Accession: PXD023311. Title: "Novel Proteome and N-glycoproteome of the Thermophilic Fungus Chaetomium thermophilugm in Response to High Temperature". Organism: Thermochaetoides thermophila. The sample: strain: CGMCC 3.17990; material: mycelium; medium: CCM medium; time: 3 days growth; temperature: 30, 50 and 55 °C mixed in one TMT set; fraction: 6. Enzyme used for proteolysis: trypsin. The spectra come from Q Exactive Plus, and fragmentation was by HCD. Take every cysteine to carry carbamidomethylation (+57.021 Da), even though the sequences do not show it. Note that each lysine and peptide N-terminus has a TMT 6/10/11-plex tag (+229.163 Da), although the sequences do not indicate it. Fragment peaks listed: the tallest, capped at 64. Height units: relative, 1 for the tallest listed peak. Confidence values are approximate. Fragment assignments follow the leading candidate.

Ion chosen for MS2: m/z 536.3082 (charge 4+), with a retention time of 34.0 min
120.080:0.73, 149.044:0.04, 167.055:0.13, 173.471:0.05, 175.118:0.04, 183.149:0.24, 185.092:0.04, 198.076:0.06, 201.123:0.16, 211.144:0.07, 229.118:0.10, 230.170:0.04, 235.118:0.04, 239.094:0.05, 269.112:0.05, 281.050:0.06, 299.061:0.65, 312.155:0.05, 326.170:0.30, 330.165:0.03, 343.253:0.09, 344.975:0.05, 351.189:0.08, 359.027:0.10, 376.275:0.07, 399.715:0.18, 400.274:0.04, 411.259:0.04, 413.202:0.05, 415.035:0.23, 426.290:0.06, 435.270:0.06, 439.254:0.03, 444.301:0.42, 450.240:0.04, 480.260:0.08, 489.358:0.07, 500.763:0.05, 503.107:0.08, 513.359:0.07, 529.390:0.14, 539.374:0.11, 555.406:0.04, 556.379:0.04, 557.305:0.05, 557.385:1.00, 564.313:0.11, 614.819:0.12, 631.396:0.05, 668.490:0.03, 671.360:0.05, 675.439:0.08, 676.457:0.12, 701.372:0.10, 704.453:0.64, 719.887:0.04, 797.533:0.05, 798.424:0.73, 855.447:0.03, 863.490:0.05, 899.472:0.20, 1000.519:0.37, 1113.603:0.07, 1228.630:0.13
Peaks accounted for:
- 175.118: y1 +R
- 435.270: y3 +LF
- 564.313: y4 +E
- 701.372: y5 +H
- 351.189: y5²⁺
- 798.424: y6 +P
- 399.715: y6²⁺
- 899.472: y7 +T
- 450.240: y7²⁺
- 1000.519: y8 +T
- 500.763: y8²⁺
- 1113.603: y9 +I
- 557.305: y9²⁺
- 1228.630: y10 +D
- 614.819: y10²⁺
- 671.360: y11²⁺ +L
- 719.887: y12²⁺ +P
- 480.260: y12³⁺
- 343.253: b1 +L
- 444.301: b2 +T
- 557.385: b3 +L
- 704.453: b4 +F
- 426.290: b2-H2O
- 539.374: b3-H2O
- 529.390: a3
- 676.457: a4
- 183.149: internal PL-CO
- 201.123: internal LD-CO
- 211.144: internal PL
- 229.118: internal LD
- 235.118: internal PH
- 312.155: internal DIT-H2O
- 326.170: internal PLD
- 330.165: internal DIT
- 439.254: internal PLDI
- 120.080: Imm-F
- 230.170: intact tag
Sequence: LTLFPLDITTPHELFR (almost certain)
Chemical formula: C99[13C]4H161N22[15N]O26
Cleavages seen: 14 of 15
Taxon: Chaetomium thermophilum
Observed mass: 2141.204 Da
Order not shown by the fragments: L14-F15